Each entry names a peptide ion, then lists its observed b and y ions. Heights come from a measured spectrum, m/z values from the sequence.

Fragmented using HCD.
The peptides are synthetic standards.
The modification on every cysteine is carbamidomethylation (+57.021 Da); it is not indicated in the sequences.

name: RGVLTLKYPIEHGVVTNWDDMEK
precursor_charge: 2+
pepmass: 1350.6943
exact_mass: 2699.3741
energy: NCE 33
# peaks
m/z 522.22 | height 100 | ann y4+
m/z 1038.42 | height 94 | ann y8+
m/z 407.20 | height 81 | ann y3+
m/z 1137.49 | height 71 | ann y9+
m/z 637.25 | height 69 | ann y5+
m/z 823.33 | height 52 | ann y6+
m/z 276.16 | height 48 | ann y2+
m/z 147.11 | height 43 | ann y1+
m/z 937.37 | height 38 | ann y7+
m/z 1277.64 | height 18 | ann b22++
m/z 1138.06 | height 17 | ann y19++
m/z 939.53 | height 4 | ann b17++

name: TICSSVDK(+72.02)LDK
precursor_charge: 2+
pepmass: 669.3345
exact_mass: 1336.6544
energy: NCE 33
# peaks
m/z 147.11 | height 100 | ann y1+
m/z 215.14 | height 60 | ann b2+
m/z 262.14 | height 48 | ann y2+
m/z 963.50 | height 36 | ann y8+
m/z 690.37 | height 33 | ann y5+
m/z 876.47 | height 30 | ann y7+
m/z 789.44 | height 29 | ann y6+
m/z 575.34 | height 21 | ann y4+

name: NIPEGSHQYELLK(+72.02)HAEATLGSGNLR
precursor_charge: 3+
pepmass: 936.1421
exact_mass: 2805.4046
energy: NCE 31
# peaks
m/z 1290.15 | height 100 | ann y23++
m/z 1088.57 | height 68 | ann y11+
m/z 228.13 | height 55 | ann b2+
m/z 888.49 | height 49 | ann y9+
m/z 1017.53 | height 48 | ann y10+
m/z 1225.63 | height 45 | ann y12+
m/z 603.32 | height 38 | ann y6+
m/z 175.12 | height 36 | ann y1+
m/z 613.32 | height 32 | ann y12++
m/z 1036.54 | height 31 | ann y18++
m/z 817.45 | height 30 | ann y8+
m/z 1177.10 | height 23 | ann y21++
m/z 546.30 | height 23 | ann y5+
m/z 1105.07 | height 19 | ann y19++
m/z 716.40 | height 19 | ann y7+
m/z 1425.74 | height 17 | ann y13+
m/z 972.51 | height 11 | ann y17++
m/z 1381.67 | height 10 | ann b12+
m/z 459.27 | height 10 | ann y4+
m/z 826.46 | height 8 | ann y15++
m/z 769.92 | height 8 | ann y14++
m/z 890.98 | height 7 | ann y16++
m/z 325.19 | height 7 | ann b3+
m/z 995.49 | height 6 | ann b17++
m/z 1203.09 | height 5 | ann b22++
m/z 1538.83 | height 5 | ann y14+
m/z 713.38 | height 5 | ann y13++
m/z 288.20 | height 4 | ann y2+
m/z 598.28 | height 4 | ann b6+
m/z 735.34 | height 4 | ann b7+
m/z 302.16 | height 3 | ann y6++
m/z 1780.96 | height 3 | ann y16+
m/z 863.40 | height 3 | ann b8+
m/z 959.97 | height 3 | ann b16++
m/z 1046.01 | height 3 | ann b18++
m/z 402.25 | height 2 | ann y3+
m/z 634.80 | height 2 | ann b11++
m/z 791.40 | height 2 | ann b13++
m/z 1581.79 | height 2 | ann b13+
m/z 1260.11 | height 1 | ann b23++
m/z 1102.55 | height 1 | ann b19++
m/z 1268.59 | height 1 | ann b11+

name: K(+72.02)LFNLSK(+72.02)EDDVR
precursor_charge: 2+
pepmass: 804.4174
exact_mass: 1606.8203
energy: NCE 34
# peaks
m/z 1294.63 | height 100 | ann y10+
m/z 920.43 | height 86 | ann y7+
m/z 274.19 | height 69 | ann y2+
m/z 1147.56 | height 56 | ann y9+
m/z 314.21 | height 37 | ann b2+
m/z 1033.52 | height 37 | ann y8+
m/z 461.28 | height 27 | ann b3+
m/z 833.40 | height 21 | ann y6+
m/z 175.12 | height 19 | ann y1+
m/z 1407.71 | height 18 | ann y11+
m/z 389.21 | height 14 | ann y3+
m/z 633.28 | height 13 | ann y5+
m/z 504.24 | height 10 | ann y4+
m/z 688.40 | height 8 | ann b5+
m/z 575.32 | height 8 | ann b4+
m/z 488.28 | height 3 | ann b7++
m/z 775.43 | height 1 | ann b6+
m/z 647.82 | height 1 | ann y10++

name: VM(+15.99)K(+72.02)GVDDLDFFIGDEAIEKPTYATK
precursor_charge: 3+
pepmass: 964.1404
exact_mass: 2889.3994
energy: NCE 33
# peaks
m/z 680.36 | height 100 | ann y6+
m/z 1422.71 | height 89 | ann y13+
m/z 247.11 | height 40 | ann b2+
m/z 937.50 | height 38 | ann y8+
m/z 808.46 | height 36 | ann y7+
m/z 1535.80 | height 32 | ann y14+
m/z 447.23 | height 29 | ann b3+
m/z 1121.62 | height 28 | ann y10+
m/z 1050.58 | height 27 | ann y9+
m/z 504.25 | height 27 | ann b4+
m/z 1222.60 | height 25 | ann y22++
m/z 1061.48 | height 24 | ann b9+
m/z 1144.55 | height 21 | ann y20++
m/z 1365.69 | height 18 | ann y12+
m/z 1250.66 | height 18 | ann y11+
m/z 248.16 | height 18 | ann y2+
m/z 1682.86 | height 16 | ann y15+
m/z 147.11 | height 13 | ann y1+
m/z 319.20 | height 13 | ann y3+
m/z 482.26 | height 11 | ann y4+
m/z 1208.55 | height 10 | ann b10+
m/z 833.37 | height 10 | ann b7+
m/z 603.32 | height 10 | ann b5+
m/z 841.94 | height 10 | ann y15++
m/z 915.47 | height 9 | ann y16++
m/z 768.40 | height 8 | ann y14++
m/z 1322.66 | height 8 | ann y23++
m/z 711.86 | height 7 | ann y13++
m/z 561.31 | height 7 | ann y10++
m/z 683.35 | height 6 | ann y12++
m/z 1829.93 | height 6 | ann y16+
m/z 1355.62 | height 6 | ann b11+
m/z 972.98 | height 5 | ann y17++
m/z 1944.96 | height 5 | ann y17+
m/z 525.80 | height 5 | ann y9++
m/z 625.83 | height 5 | ann y11++
m/z 1087.04 | height 3 | ann y19++
m/z 1029.53 | height 3 | ann y18++
m/z 718.34 | height 3 | ann b6+
m/z 583.31 | height 3 | ann y5+
m/z 1194.09 | height 3 | ann y21++
m/z 473.73 | height 2 | ann b8++
m/z 417.19 | height 2 | ann b7++
m/z 531.24 | height 2 | ann b9++

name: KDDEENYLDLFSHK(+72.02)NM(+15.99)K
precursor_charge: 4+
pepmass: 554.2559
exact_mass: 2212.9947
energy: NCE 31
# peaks
m/z 249.13 | height 100 | ann y5+++
m/z 604.29 | height 77 | ann y9++
m/z 660.83 | height 51 | ann y10++
m/z 147.11 | height 29 | ann y1+
m/z 731.28 | height 28 | ann b6+
m/z 894.35 | height 26 | ann b7+
m/z 546.78 | height 24 | ann y8++
m/z 490.24 | height 23 | ann y7++
m/z 608.31 | height 18 | ann y4+
m/z 619.29 | height 14 | ann y14+++
m/z 488.20 | height 14 | ann b4+
m/z 244.13 | height 14 | ann b2+
m/z 373.19 | height 14 | ann y5++
m/z 745.37 | height 13 | ann y5+
m/z 832.40 | height 13 | ann y6+
m/z 359.16 | height 12 | ann b3+
m/z 742.37 | height 11 | ann y11++
m/z 416.70 | height 11 | ann y6++
m/z 618.27 | height 11 | ann b10++
m/z 1207.58 | height 9 | ann y9+
m/z 617.24 | height 8 | ann b5+
m/z 447.68 | height 7 | ann b7++
m/z 979.47 | height 5 | ann y7+
m/z 309.12 | height 4 | ann b5++
m/z 403.20 | height 1 | ann y9+++

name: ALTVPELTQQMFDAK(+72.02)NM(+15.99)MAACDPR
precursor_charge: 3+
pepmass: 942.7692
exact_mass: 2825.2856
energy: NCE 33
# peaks
m/z 272.17 | height 100 | ann y2+
m/z 286.18 | height 19 | ann b3+
m/z 185.13 | height 12 | ann b2+
m/z 175.12 | height 11 | ann y1+
m/z 385.24 | height 2 | ann b4+
m/z 387.20 | height 2 | ann y3+
m/z 1140.54 | height 2 | ann b20++
m/z 1173.01 | height 1 | ann y19++
m/z 1212.63 | height 1 | ann b11+

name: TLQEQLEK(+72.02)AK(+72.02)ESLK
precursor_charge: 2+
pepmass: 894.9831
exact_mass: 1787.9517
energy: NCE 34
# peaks
m/z 1076.58 | height 100 | ann y8+
m/z 747.42 | height 82 | ann y6+
m/z 1189.67 | height 75 | ann y9+
m/z 947.54 | height 69 | ann y7+
m/z 676.39 | height 57 | ann y5+
m/z 1446.77 | height 52 | ann y11+
m/z 215.14 | height 50 | ann b2+
m/z 1317.73 | height 38 | ann y10+
m/z 347.23 | height 36 | ann y3+
m/z 476.27 | height 36 | ann y4+
m/z 147.11 | height 31 | ann y1+
m/z 343.20 | height 27 | ann b3+
m/z 472.24 | height 17 | ann b4+
m/z 1574.83 | height 16 | ann y12+
m/z 260.20 | height 10 | ann y2+
m/z 713.38 | height 5 | ann b6+
m/z 600.30 | height 4 | ann b5+

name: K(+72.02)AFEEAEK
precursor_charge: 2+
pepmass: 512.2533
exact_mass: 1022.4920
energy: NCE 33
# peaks
m/z 752.35 | height 100 | ann y6+
m/z 823.38 | height 66 | ann y7+
m/z 272.16 | height 25 | ann b2+
m/z 347.19 | height 21 | ann y3+
m/z 605.28 | height 20 | ann y5+
m/z 476.24 | height 20 | ann y4+
m/z 147.11 | height 16 | ann y1+
m/z 419.23 | height 15 | ann b3+
m/z 276.16 | height 12 | ann y2+
m/z 548.27 | height 3 | ann b4+
m/z 677.31 | height 2 | ann b5+
m/z 748.35 | height 2 | ann b6+
m/z 877.39 | height 1 | ann b7+
m/z 376.68 | height 1 | ann y6++

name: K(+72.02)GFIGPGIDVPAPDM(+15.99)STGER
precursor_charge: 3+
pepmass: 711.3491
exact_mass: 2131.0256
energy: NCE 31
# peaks
m/z 454.69 | height 100 | ann y8++
m/z 1076.47 | height 81 | ann y10+
m/z 957.50 | height 68 | ann b9+
m/z 908.38 | height 59 | ann y8+
m/z 538.74 | height 58 | ann y10++
m/z 405.21 | height 44 | ann b3+
m/z 175.12 | height 37 | ann y1+
m/z 518.30 | height 21 | ann b4+
m/z 729.39 | height 21 | ann b7+
m/z 575.32 | height 18 | ann b5+
m/z 462.23 | height 16 | ann y4+
m/z 490.21 | height 16 | ann y9++
m/z 842.48 | height 14 | ann b8+
m/z 979.41 | height 13 | ann y9+
m/z 696.30 | height 12 | ann y6+
m/z 811.33 | height 11 | ann y7+
m/z 549.26 | height 8 | ann y5+
m/z 365.20 | height 8 | ann b7++
m/z 1056.57 | height 7 | ann b10+
m/z 421.74 | height 6 | ann b8++
m/z 181.10 | height 5 | ann y3++
m/z 304.16 | height 5 | ann y2+
m/z 361.18 | height 4 | ann y3+
m/z 479.26 | height 4 | ann b9++
m/z 336.69 | height 3 | ann b6++
m/z 672.37 | height 3 | ann b6+
m/z 730.84 | height 2 | ann y14++
m/z 966.46 | height 2 | ann y19++
m/z 406.17 | height 1 | ann y7++
m/z 1175.54 | height 1 | ann y11+
m/z 1153.63 | height 1 | ann b11+
m/z 792.39 | height 1 | ann b15++
m/z 937.95 | height 1 | ann y18++

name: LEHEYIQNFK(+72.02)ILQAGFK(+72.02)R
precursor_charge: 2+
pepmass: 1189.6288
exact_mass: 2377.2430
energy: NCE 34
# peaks
m/z 509.24 | height 100 | ann b4+
m/z 380.19 | height 88 | ann b3+
m/z 1593.87 | height 73 | ann y12+
m/z 672.30 | height 69 | ann b5+
m/z 891.50 | height 52 | ann y7+
m/z 1465.82 | height 45 | ann y11+
m/z 175.12 | height 45 | ann y1+
m/z 785.38 | height 39 | ann b6+
m/z 1706.96 | height 36 | ann y13+
m/z 1004.59 | height 36 | ann y8+
m/z 1870.02 | height 33 | ann y14+
m/z 778.42 | height 30 | ann y6+
m/z 579.32 | height 30 | ann y4+
m/z 650.36 | height 28 | ann y5+
m/z 1351.77 | height 27 | ann y10+
m/z 1204.70 | height 27 | ann y9+
m/z 1174.55 | height 18 | ann b9+
m/z 1487.75 | height 12 | ann b11+
m/z 913.44 | height 11 | ann b7+
m/z 375.24 | height 9 | ann y2+
m/z 243.13 | height 9 | ann b2+
m/z 1999.06 | height 9 | ann y15+
m/z 1068.57 | height 9 | ann y16++
m/z 1027.48 | height 7 | ann b8+

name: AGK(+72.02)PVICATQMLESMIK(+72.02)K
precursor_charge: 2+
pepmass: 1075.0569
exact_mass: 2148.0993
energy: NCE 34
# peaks
m/z 329.18 | height 100 | ann b3+
m/z 347.23 | height 41 | ann y2+
m/z 678.39 | height 25 | ann y5+
m/z 525.30 | height 19 | ann b5+
m/z 1280.66 | height 18 | ann y10+
m/z 1351.70 | height 17 | ann y11+
m/z 807.43 | height 16 | ann y6+
m/z 1051.55 | height 14 | ann y8+
m/z 460.31 | height 14 | ann y3+
m/z 920.51 | height 14 | ann y7+
m/z 591.35 | height 9 | ann y4+
m/z 426.23 | height 8 | ann b4+
m/z 638.39 | height 8 | ann b6+
m/z 1179.61 | height 8 | ann y9+
m/z 147.11 | height 5 | ann y1+
m/z 129.07 | height 5 | ann b2+
m/z 901.95 | height 4 | ann b16++

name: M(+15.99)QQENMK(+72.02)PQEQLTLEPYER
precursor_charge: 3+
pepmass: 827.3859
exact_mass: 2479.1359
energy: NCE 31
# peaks
m/z 907.45 | height 100 | ann y7+
m/z 564.28 | height 98 | ann y4+
m/z 175.12 | height 49 | ann y1+
m/z 778.29 | height 47 | ann b6+
m/z 806.40 | height 44 | ann y6+
m/z 693.32 | height 41 | ann y5+
m/z 978.40 | height 39 | ann b7+
m/z 1020.54 | height 37 | ann y8+
m/z 751.88 | height 35 | ann y12++
m/z 647.25 | height 25 | ann b5+
m/z 276.10 | height 24 | ann b2+
m/z 533.20 | height 21 | ann b4+
m/z 1148.59 | height 20 | ann y9+
m/z 1277.64 | height 19 | ann y10+
m/z 404.16 | height 18 | ann b3+
m/z 1502.75 | height 11 | ann y12+
m/z 851.94 | height 10 | ann y13++
m/z 787.35 | height 7 | ann b12++
m/z 454.23 | height 7 | ann y7++
m/z 1405.70 | height 6 | ann y11+
m/z 602.26 | height 5 | ann b9++
m/z 489.70 | height 4 | ann b7++
m/z 666.78 | height 3 | ann b10++
m/z 538.23 | height 3 | ann b8++
m/z 282.64 | height 3 | ann y4++
m/z 304.16 | height 3 | ann y2+
m/z 467.22 | height 3 | ann y3+
m/z 1332.56 | height 2 | ann b10+
m/z 1153.52 | height 1 | ann b18++
m/z 347.16 | height 1 | ann y5++
m/z 1075.45 | height 1 | ann b8+
m/z 1203.51 | height 1 | ann b9+